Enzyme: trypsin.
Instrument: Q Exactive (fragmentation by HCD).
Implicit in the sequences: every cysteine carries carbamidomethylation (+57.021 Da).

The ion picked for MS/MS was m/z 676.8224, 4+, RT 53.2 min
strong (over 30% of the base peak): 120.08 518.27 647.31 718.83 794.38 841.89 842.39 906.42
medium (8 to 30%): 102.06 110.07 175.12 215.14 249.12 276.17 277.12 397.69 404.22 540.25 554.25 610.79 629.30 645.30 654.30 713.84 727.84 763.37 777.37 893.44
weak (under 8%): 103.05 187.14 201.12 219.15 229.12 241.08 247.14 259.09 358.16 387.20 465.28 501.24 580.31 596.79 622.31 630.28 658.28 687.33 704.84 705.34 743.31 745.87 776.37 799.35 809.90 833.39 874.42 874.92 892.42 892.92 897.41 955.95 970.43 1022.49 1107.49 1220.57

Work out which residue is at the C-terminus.
R (arginine).

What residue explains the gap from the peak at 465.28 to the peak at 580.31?
The spacing of 115.03 matches aspartate (D), whose residue mass is 115.03.

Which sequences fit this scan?
TLLHDM[Oxidation]DAGHLSFVEEVFENQTR
Confidence: 0.99

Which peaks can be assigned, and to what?
794.38: y6; 120.08: imm(F); 647.31: y5; 518.27: y4; 906.42: b16 2+; 842.39: b15 2+ iso1; 718.83: b13-H2O 2+; 841.89: b15 2+; 102.06: imm(E); 777.37: b14 2+; 654.30: b12 2+; 645.30: b12-H2O 2+; 727.84: b13 2+; 554.25: b10 2+; 893.44: y7; 610.79: b11 2+; 175.12: y1; 276.17: y2; 397.69: y6 2+; 277.12: int FE; 249.12: int FE-CO; 110.07: imm(H); 404.22: y3; 629.30: y5-H2O; 215.14: b2; 187.14: a2; 259.09: int EE; 219.15: int FV-CO; 1107.49: b10; 630.28: y5-NH3; 1022.49: y8; 241.08: int EE-H2O; 955.95: b17 2+; 501.24: y4-NH3; 465.28: b4; 970.43: b9; 1220.57: b11; 358.16: int VEE; 201.12: int LS; 897.41: b16-H2O 2+; 229.12: int VE; 776.37: y6-H2O; 580.31: b5; 247.14: int FV; 387.20: y3-NH3